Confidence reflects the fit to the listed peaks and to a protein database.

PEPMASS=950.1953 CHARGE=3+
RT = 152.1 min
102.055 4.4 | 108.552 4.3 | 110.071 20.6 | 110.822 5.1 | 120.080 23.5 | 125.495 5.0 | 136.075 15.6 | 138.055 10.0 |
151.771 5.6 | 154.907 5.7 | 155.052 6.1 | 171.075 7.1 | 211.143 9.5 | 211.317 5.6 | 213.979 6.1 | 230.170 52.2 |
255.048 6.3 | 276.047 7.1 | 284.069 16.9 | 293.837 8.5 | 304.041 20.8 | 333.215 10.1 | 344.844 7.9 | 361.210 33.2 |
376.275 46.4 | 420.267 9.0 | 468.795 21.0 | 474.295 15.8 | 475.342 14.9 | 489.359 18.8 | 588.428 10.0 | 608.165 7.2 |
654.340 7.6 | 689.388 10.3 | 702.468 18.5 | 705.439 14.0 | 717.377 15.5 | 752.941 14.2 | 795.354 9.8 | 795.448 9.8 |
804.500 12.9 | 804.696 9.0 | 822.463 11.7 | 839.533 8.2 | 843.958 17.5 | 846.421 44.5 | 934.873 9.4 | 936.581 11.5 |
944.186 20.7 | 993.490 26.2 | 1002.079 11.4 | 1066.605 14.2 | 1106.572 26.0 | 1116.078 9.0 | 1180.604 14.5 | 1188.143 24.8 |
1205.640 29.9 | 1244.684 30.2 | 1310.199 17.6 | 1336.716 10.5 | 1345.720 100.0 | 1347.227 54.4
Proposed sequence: [TMT6plex]-MLGGEEFLVPLRDNMLVSELK[TMT6plex]
Confidence: 0.99
Chemical formula: C122[13C]8H216N28[15N]2O36S2 | Monoisotopic mass: 2847.5644 Da | Matched intensity: 51% | Bonds covered: 12 of 20 | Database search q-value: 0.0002 | Measured neutral mass: 2847.564 Da
Peak annotations:
102.055 4.4 = immonium E | 108.552 4.3 = ? | 110.071 20.6 = ? | 110.822 5.1 = ? | 120.080 23.5 = immonium F | 125.495 5.0 = ? | 136.075 15.6 = ? | 138.055 10.0 = ? |
151.771 5.6 = ? | 154.907 5.7 = ? | 155.052 6.1 = ? | 171.075 7.1 = ? | 211.143 9.5 = internal PL | 211.317 5.6 = ? | 213.979 6.1 = ? | 230.170 52.2 = cleaved tag |
255.048 6.3 = ? | 276.047 7.1 = ? | 284.069 16.9 = ? | 293.837 8.5 = ? | 304.041 20.8 = ? | 333.215 10.1 = a1+ | 344.844 7.9 = ? | 361.210 33.2 = b1+ |
376.275 46.4 = y1+ | 420.267 9.0 = ? | 468.795 21.0 = ? | 474.295 15.8 = b2+ | 475.342 14.9 = ? | 489.359 18.8 = y2+ | 588.428 10.0 = ? | 608.165 7.2 = ? |
654.340 7.6 = ? | 689.388 10.3 = a5+ | 702.468 18.5 = ? | 705.439 14.0 = y4+ | 717.377 15.5 = b5+ | 752.941 14.2 = ? | 795.354 9.8 = ? | 795.448 9.8 = ? |
804.500 12.9 = y5+ | 804.696 9.0 = ? | 822.463 11.7 = y12++ | 839.533 8.2 = ? | 843.958 17.5 = b13++ | 846.421 44.5 = b6+ | 934.873 9.4 = ? | 936.581 11.5 = ? |
944.186 20.7 = parent-H2O+++ | 993.490 26.2 = b7+ | 1002.079 11.4 = y15++ | 1066.605 14.2 = y16++ | 1106.572 26.0 = b8+ | 1116.078 9.0 = ? | 1180.604 14.5 = b19++ | 1188.143 24.8 = y19++ |
1205.640 29.9 = b9+ | 1244.684 30.2 = y20++ | 1310.199 17.6 = ? | 1336.716 10.5 = ? | 1345.720 100.0 = ? | 1347.227 54.4 = ?

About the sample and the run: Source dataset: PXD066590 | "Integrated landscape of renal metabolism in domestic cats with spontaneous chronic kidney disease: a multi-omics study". Sampled organism(s): Felis catus. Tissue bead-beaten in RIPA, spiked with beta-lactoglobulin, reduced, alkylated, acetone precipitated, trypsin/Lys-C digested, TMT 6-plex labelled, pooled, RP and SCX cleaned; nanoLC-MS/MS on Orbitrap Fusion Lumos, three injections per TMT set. enzyme=trypsin. The instrument in this experiment was Orbitrap Fusion Lumos.